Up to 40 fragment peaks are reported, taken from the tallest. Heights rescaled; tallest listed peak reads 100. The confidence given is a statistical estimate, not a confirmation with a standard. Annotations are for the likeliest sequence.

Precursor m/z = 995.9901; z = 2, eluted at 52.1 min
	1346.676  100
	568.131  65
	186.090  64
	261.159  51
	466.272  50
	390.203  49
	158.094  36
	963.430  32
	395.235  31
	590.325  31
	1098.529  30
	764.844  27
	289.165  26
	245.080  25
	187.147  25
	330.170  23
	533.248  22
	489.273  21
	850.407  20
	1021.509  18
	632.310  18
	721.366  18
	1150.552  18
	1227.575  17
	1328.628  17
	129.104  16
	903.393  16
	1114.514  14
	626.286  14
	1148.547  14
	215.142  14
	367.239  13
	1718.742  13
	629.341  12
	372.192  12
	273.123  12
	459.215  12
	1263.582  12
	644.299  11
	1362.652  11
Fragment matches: 963.430: y8+; 1148.547: y10+; 1263.582: y11+; 1362.652: y12+; 395.235: b4+; 466.272: b5+; 629.341: b6+; 721.366: b14++; 129.104: y1-H2O+; 367.239: a4+
Candidate sequences:
#1 [Gln->pyro-Glu]-QAIVAYVDGKPVGC[Carbamidomethyl]GC[Carbamidomethyl]WK: strong, 90%
Mods: cyclisation to pyroglutamate on the N-terminus, carbamidomethylation on C14 and carbamidomethylation on C16; Error: +10.8 ppm; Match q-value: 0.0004; Measured neutral mass: 1989.966 Da; Order not shown by the fragments: Q1-V4, G9-K10, P11-C14, G15-K18

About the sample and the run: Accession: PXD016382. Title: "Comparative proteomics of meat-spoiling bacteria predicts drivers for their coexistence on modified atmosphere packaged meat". Recorded for this sample: material: bacterial cells; medium: meat simulation medium; time: exponential growth phase. Digestion was done with trypsin. Acquisition: HCD on Q Exactive HF-X.